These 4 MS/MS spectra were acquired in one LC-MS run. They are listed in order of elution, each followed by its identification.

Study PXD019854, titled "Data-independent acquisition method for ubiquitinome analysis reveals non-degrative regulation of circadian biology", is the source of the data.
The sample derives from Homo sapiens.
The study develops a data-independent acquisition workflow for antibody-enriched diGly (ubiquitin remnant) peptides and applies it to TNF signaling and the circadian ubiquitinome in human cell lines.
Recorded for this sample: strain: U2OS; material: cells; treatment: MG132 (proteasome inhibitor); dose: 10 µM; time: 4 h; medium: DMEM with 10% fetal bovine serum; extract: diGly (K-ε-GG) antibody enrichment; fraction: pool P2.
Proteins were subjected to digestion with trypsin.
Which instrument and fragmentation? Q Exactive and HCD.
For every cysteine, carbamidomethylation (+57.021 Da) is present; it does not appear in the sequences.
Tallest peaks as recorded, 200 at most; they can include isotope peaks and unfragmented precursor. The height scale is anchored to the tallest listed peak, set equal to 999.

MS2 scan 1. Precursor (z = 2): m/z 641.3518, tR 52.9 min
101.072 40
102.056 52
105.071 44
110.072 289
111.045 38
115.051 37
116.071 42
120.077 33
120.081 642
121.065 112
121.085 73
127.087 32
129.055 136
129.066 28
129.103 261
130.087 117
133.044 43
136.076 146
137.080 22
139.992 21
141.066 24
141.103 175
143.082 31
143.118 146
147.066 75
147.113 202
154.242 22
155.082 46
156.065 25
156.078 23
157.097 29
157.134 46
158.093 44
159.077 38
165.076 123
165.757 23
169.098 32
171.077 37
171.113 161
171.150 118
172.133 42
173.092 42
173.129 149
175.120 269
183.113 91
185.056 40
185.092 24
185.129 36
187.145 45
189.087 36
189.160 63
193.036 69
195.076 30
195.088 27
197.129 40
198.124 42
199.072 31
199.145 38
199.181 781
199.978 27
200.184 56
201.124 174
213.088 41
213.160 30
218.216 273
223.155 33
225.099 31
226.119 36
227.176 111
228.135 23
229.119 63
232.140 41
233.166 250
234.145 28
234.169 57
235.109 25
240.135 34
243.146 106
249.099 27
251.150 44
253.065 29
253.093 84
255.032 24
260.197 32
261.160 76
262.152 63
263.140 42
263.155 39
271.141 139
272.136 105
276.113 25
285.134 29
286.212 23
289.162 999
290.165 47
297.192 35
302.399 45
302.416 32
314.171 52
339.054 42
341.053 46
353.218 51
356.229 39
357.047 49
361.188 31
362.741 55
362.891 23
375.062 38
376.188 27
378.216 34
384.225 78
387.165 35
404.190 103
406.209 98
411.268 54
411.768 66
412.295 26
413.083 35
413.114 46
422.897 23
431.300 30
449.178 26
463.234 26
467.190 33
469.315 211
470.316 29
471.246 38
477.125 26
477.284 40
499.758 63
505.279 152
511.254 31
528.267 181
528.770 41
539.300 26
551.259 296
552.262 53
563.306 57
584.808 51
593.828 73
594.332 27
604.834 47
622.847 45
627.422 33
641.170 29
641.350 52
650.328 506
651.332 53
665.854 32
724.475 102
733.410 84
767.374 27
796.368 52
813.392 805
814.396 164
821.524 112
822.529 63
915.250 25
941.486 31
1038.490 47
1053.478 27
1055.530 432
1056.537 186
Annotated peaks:
mz,ion
175.120,y1 +R
289.162,y2 +N
404.190,y3 +D
551.259,y4 +F
650.328,y5 +V
813.392,y6 +Y
1055.530,y7 +K[GG]
528.267,y7++
584.808,y8++ +I
227.176,b2 +LI
469.315,b3 +K[GG]
158.093,y1-NH3
272.136,y2-NH3
387.165,y3-NH3
796.368,y6-NH3
199.181,a2
641.350,precursor++
263.140,internal YV
356.229,internal IK[GG]
378.216,internal K[GG]Y-CO
406.209,internal K[GG]Y
505.279,internal K[GG]YV
120.081,F immonium
136.076,Y immonium
121.085,F immonium M+1
137.080,Y immonium M+1
200.184,a2 M+1
290.165,y2 M+1
470.316,b3 M+1
528.770,y7++ M+1
552.262,y4 M+1
651.332,y5 M+1
814.396,y6 M+1
1056.537,y7 M+1
ID: LIK[GG]YVFDNR - very strong
Bonds covered: 8 of 8

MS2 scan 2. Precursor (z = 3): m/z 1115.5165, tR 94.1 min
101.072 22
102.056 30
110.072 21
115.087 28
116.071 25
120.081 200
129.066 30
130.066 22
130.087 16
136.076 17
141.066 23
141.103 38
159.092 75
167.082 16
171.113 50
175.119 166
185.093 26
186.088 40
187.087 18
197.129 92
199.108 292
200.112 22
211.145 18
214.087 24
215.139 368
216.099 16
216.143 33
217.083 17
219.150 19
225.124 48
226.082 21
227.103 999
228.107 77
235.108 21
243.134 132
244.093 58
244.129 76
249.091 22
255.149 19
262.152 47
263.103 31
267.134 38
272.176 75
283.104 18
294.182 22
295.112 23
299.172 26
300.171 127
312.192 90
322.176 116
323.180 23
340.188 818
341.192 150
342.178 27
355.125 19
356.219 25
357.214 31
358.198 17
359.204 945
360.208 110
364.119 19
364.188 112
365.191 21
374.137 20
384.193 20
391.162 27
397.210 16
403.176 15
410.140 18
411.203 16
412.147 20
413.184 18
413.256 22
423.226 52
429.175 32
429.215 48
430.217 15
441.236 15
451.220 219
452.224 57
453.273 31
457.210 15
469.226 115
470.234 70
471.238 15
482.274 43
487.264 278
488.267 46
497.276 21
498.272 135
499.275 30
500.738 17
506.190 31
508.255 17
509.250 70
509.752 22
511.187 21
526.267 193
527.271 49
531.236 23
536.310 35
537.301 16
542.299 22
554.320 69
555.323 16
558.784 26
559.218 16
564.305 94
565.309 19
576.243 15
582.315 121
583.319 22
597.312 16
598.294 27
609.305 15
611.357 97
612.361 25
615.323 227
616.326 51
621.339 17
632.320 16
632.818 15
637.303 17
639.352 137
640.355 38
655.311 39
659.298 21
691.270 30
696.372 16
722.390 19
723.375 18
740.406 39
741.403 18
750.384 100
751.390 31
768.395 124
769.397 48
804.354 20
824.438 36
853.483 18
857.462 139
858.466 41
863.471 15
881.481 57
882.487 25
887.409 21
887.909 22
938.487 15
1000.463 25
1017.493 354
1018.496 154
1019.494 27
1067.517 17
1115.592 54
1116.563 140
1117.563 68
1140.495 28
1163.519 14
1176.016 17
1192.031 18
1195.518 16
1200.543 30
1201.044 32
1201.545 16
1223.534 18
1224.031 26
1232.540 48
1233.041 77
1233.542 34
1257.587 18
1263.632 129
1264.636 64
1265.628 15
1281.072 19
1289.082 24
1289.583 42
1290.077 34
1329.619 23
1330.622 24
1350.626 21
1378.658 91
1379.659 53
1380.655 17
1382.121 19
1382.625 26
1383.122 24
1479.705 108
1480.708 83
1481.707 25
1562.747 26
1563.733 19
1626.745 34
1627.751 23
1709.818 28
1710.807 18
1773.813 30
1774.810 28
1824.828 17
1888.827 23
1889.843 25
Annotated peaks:
mz,ion
175.119,y1 +R
262.152,y2 +S
359.204,y3 +P
487.264,y4 +Q
615.323,y5 +Q
857.462,y6 +K[GG]
1017.493,y7 +C
509.250,y7++
558.784,y8++ +V
1263.632,y9 +F
632.320,y9++
1378.658,y10 +D
1479.705,y11 +T
1626.745,y12 +M[Oxidation]
1773.813,y13 +F
887.409,y13++
1888.827,y14 +D
1232.540,y19++
1289.082,y20++ +L
1382.121,y21++ +W
243.134,b2 +EL
340.188,b3 +P
469.226,b4 +E
582.315,b5 +L
768.395,b6 +W
881.481,b7 +L
341.192,y3-H2O
342.178,y3-NH3
597.312,y5-H2O
598.294,y5-NH3
1000.463,y7-NH3
500.738,y7-NH3++
1562.747,y12-CH4SO
1709.818,y13-CH4SO
1824.828,y14-CH4SO
1195.518,y18-NH3++
1200.543,y19-CH4SO++
1223.534,y19-H2O++
225.124,b2-H2O
322.176,b3-H2O
451.220,b4-H2O
564.305,b5-H2O
750.384,b6-H2O
863.471,b7-H2O
102.056,a1
215.139,a2
312.192,a3
441.236,a4
554.320,a5
853.483,a7
167.082,internal PS-H2O
171.113,internal LG
185.093,internal PS
186.088,internal GQ
199.108,internal PE-CO
211.145,internal LP
216.099,internal NE-CO
217.083,internal TD
226.082,internal NE-H2O
227.103,internal PE
235.108,internal FD-CO
244.093,internal NE
249.091,internal M[Oxidation]T
263.103,internal FD
272.176,internal LW-CO
295.112,internal FM[Oxidation]
299.172,internal LGQ
300.171,internal LW
364.119,internal M[Oxidation]TD
391.162,internal NEF
403.176,internal CK[GG]
410.140,internal DFM[Oxidation]
411.203,internal ELW-H2O
413.256,internal LWL
429.175,internal GQNE
429.215,internal ELW
453.273,internal LPEL
506.190,internal NEFD
511.187,internal DFM[Oxidation]T
526.267,internal PELW
531.236,internal CK[GG]Q
542.299,internal ELWL
639.352,internal PELWL
659.298,internal CK[GG]QQ
696.372,internal PELWLG
101.072,Q immonium
120.081,F immonium
159.092,W immonium
200.112,internal PE-CO M+1
216.143,a2 M+1
228.107,internal PE M+1
323.180,b3-H2O M+1
360.208,y3 M+1
430.217,internal ELW M+1
452.224,b4-H2O M+1
470.234,b4 M+1
471.238,b4 M+2
488.267,y4 M+1
509.752,y7++ M+1
527.271,internal PELW M+1
555.323,a5 M+1
565.309,b5-H2O M+1
583.319,b5 M+1
616.326,y5 M+1
632.818,y9++ M+1
640.355,internal PELWL M+1
751.390,b6-H2O M+1
769.397,b6 M+1
858.466,y6 M+1
882.487,b7 M+1
887.909,y13++ M+1
1018.496,y7 M+1
1019.494,y7 M+2
1201.044,y19-CH4SO++ M+1
1201.545,y19-CH4SO++ M+2
1224.031,y19-H2O++ M+1
1233.041,y19++ M+1
1233.542,y19++ M+2
1264.636,y9 M+1
1265.628,y9 M+2
1289.583,y20++ M+1
1290.077,y20++ M+2
1379.659,y10 M+1
1380.655,y10 M+2
1382.625,y21++ M+1
1383.122,y21++ M+2
1480.708,y11 M+1
1481.707,y11 M+2
1627.751,y12 M+1
1710.807,y13-CH4SO M+1
1774.810,y13 M+1
1889.843,y14 M+1
ID: ELPELWLGQNEFDFM[Oxidation]TDFVCK[GG]QQPSR - very strong
Bonds covered: 20 of 25

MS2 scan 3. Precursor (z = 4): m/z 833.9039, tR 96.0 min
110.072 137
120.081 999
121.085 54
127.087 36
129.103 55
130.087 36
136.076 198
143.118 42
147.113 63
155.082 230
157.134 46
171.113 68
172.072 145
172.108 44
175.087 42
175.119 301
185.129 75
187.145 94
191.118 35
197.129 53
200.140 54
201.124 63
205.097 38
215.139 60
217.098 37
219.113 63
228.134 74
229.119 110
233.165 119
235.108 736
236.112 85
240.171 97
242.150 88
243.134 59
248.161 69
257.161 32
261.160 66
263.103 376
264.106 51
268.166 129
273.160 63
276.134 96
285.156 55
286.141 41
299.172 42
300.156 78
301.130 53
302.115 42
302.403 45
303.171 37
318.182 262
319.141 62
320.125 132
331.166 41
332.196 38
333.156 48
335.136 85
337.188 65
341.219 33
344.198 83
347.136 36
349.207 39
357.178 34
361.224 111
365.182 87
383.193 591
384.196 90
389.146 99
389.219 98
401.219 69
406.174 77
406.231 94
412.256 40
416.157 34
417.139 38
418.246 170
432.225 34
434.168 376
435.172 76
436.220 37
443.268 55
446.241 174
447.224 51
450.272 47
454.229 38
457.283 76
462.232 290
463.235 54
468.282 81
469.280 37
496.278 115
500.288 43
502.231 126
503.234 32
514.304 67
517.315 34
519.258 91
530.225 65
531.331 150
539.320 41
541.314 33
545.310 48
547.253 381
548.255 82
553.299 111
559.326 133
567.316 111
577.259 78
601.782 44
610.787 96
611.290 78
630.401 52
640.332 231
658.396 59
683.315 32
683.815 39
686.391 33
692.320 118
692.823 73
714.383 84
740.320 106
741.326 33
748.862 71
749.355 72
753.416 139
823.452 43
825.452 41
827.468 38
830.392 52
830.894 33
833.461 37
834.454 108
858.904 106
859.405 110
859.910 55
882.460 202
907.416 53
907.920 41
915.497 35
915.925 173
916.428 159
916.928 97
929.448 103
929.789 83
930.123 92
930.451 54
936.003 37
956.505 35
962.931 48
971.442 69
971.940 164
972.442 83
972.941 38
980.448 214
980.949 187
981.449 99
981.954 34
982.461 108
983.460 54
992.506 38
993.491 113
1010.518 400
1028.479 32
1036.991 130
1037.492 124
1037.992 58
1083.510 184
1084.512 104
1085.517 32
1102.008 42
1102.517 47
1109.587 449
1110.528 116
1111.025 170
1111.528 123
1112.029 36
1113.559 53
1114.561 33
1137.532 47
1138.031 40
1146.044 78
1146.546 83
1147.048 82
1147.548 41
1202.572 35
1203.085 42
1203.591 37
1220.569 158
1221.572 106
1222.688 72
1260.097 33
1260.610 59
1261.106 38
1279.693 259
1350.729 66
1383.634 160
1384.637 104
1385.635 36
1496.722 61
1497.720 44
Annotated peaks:
mz,ion
175.119,y1 +R
462.232,y4 +TAD
577.259,y5 +D
740.320,y6 +Y
982.461,y7 +K[GG]
1083.510,y8 +T
1220.569,y9 +H
610.787,y9++
1383.634,y10 +Y
692.320,y10++
1496.722,y11 +I
748.862,y11++
830.392,y12++ +Y
858.904,y13++ +G
915.925,y14++ +N
980.448,y15++ +E
1036.991,y16++ +I
1110.528,y17++ +F
1146.044,y18++ +A
1260.097,y20++ +DL
263.103,b2 +DF
320.125,b3 +G
434.168,b4 +N
547.253,b5 +I
1113.559,b11
601.782,y9-H2O++
907.416,y14-NH3++
971.442,y15-H2O++
971.940,y15-NH3++
1028.479,y16-NH3++
1102.008,y17-NH3++
1137.532,y18-NH3++
302.115,b3-H2O
416.157,b4-H2O
417.139,b4-NH3
530.225,b5-NH3
683.315,b7-H2O
235.108,a2
406.174,a4
519.258,a5
127.087,internal PG-CO
155.082,internal PG
157.134,internal LA-CO
172.072,internal GN
185.129,internal LA
191.118,internal AF-CO
200.140,internal NI-CO
201.124,internal ID-CO
205.097,internal FG
215.139,internal IE-CO
219.113,internal AF
228.134,internal NI
229.119,internal ID
233.165,internal FI-CO
243.134,internal IE
261.160,internal FI
268.166,internal IPG
285.156,internal GNI
286.141,internal GID
300.156,internal DLA
301.130,internal YH
319.141,internal FGN
332.196,internal LAF
335.136,internal NGY
357.178,internal IEN
383.193,internal PGID
432.225,internal FGNI
447.224,internal DLAF
496.278,internal PGIDL
567.316,internal PGIDLA
110.072,H immonium
120.081,F immonium
136.076,Y immonium
121.085,F immonium M+1
236.112,a2 M+1
264.106,b2 M+1
384.196,internal PGID M+1
435.172,b4 M+1
463.235,y4 M+1
548.255,b5 M+1
611.290,y9++ M+1
692.823,y10++ M+1
741.326,y6 M+1
830.894,y12++ M+1
859.405,y13++ M+1
859.910,y13++ M+2
907.920,y14-NH3++ M+1
916.428,y14++ M+1
916.928,y14++ M+2
972.442,y15-NH3++ M+1
972.941,y15-NH3++ M+2
980.949,y15++ M+1
981.449,y15++ M+2
981.954,y15++ M+3
983.460,y7 M+1
1037.492,y16++ M+1
1037.992,y16++ M+2
1084.512,y8 M+1
1085.517,y8 M+2
1102.517,y17-NH3++ M+1
1111.025,y17++ M+1
1111.528,y17++ M+2
1112.029,y17++ M+3
1114.561,b11 M+1
1138.031,y18-NH3++ M+1
1146.546,y18++ M+1
1147.048,y18++ M+2
1147.548,y18++ M+3
1221.572,y9 M+1
1384.637,y10 M+1
1385.635,y10 M+2
1497.720,y11 M+1
ID: DFGNIPGIDLAFIENGYIYHTK[GG]YDTADR - very strong
Bonds covered: 21 of 27
Likely also present: LGFAGLVQEISFGTTK (2+, m/z 834.45): y1 147.113, b2 171.113, y2 248.161, b3 318.182, y3 349.207, b4 389.219, y4 406.231, b5 446.241, y5 553.299, b6 559.326, y6 640.332, b7 658.396, y7 753.416, y8 882.460, b9 915.497, y9 1010.518, y10 1109.587, y12 1279.693, y13 1350.729

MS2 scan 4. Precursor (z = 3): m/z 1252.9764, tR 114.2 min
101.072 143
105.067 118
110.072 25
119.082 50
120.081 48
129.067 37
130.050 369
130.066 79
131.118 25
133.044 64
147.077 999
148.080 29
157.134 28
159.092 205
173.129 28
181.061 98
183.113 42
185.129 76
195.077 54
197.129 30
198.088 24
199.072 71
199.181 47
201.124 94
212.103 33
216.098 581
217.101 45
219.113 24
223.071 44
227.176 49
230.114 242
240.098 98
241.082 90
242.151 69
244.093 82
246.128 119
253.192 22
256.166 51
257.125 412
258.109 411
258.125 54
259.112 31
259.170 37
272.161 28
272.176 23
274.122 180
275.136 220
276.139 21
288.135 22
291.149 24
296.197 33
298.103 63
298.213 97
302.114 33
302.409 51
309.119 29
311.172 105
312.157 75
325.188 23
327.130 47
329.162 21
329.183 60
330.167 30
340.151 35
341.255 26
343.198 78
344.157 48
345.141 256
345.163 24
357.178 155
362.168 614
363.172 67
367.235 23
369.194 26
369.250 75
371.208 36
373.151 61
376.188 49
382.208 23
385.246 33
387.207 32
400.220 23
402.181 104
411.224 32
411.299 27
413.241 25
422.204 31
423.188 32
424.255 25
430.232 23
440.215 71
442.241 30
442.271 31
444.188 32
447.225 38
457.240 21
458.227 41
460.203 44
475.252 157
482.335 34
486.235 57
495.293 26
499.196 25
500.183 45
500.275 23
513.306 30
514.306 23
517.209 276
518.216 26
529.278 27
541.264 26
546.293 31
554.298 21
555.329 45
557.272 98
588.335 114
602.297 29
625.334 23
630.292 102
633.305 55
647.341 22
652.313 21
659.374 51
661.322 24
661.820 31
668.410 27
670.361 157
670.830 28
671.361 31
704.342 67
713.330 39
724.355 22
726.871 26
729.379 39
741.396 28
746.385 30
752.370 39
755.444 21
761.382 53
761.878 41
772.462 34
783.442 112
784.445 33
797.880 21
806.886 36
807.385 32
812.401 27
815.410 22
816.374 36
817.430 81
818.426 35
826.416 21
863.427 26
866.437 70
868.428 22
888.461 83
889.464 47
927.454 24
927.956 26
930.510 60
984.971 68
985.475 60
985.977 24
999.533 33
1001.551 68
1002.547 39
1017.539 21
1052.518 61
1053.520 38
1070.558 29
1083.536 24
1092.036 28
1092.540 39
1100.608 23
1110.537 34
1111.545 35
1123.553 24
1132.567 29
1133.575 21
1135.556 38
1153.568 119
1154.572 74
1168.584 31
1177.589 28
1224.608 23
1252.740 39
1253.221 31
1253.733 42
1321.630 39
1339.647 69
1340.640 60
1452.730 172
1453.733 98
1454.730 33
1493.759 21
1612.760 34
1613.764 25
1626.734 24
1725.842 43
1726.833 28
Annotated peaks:
mz,ion
147.077,y1 +Q
275.136,y2 +Q
362.168,y3 +S
475.252,y4 +I
588.335,y5 +L
659.374,y6 +A
772.462,y7 +L
230.114,b2 +TQ
343.198,b3 +L
430.232,b4 +S
729.379,b7 +EAV
866.437,b8 +H
1052.518,b9 +W
1153.568,b10 +T
1339.647,b11 +W
1452.730,b12 +L
726.871,b12++
1612.760,b13 +C
806.886,b13++
1725.842,b14 +L
863.427,b14++
927.454,b15++ +Q
984.971,b16++ +D
1092.036,b18++ +IT
129.067,y1-H2O
130.050,y1-NH3
257.125,y2-H2O
258.109,y2-NH3
344.157,y3-H2O
345.141,y3-NH3
457.240,y4-H2O
458.227,y4-NH3
212.103,b2-H2O
325.188,b3-H2O
541.264,b5-H2O
1135.556,b10-H2O
1321.630,b11-H2O
661.322,b11-H2O++
661.820,b11-NH3++
797.880,b13-H2O++
1132.567,b19-H2O++
1168.584,b20-NH3++
157.134,internal AL-CO
173.129,internal LS-CO
183.113,internal LS-H2O
185.129,internal AL
198.088,internal SQ-H2O
199.181,internal LI-CO
201.124,internal LS
216.098,internal SQ
219.113,internal AF
227.176,internal LI
242.151,internal QL
244.093,internal QD
246.128,internal LC-CO
256.166,internal ALA
258.125,internal WA
272.161,internal TVA
274.122,internal LC
288.135,internal WT
298.213,internal LAL
302.114,internal DW
311.172,internal QLS-H2O
312.157,internal LSE-H2O
329.183,internal QLS
330.167,internal LSE
357.178,internal LQD
369.250,internal ALAL
371.208,internal WAL
373.151,internal DWA
376.188,internal FLD
385.246,internal ITVA
387.207,internal LCL
402.181,internal CLQ
411.299,internal LALI
447.225,internal AFLD
460.203,internal WLC
486.235,internal LDWA
517.209,internal CLQD
101.072,Q immonium
110.072,H immonium
120.081,F immonium
133.044,C(cam) immonium
159.092,W immonium
148.080,y1 M+1
217.101,internal SQ M+1
259.112,y2-NH3 M+1
276.139,y2 M+1
345.163,y3-H2O M+1
363.172,y3 M+1
518.216,internal CLQD M+1
807.385,b13++ M+1
927.956,b15++ M+1
985.475,b16++ M+1
985.977,b16++ M+2
1053.520,b9 M+1
1092.540,b18++ M+1
1154.572,b10 M+1
1340.640,b11 M+1
1453.733,b12 M+1
1454.730,b12 M+2
1613.764,b13 M+1
1726.833,b14 M+1
ID: TQLSEAVHWTWLCLQDITVAFLDWALALISQQ - very strong
Bonds covered: 21 of 31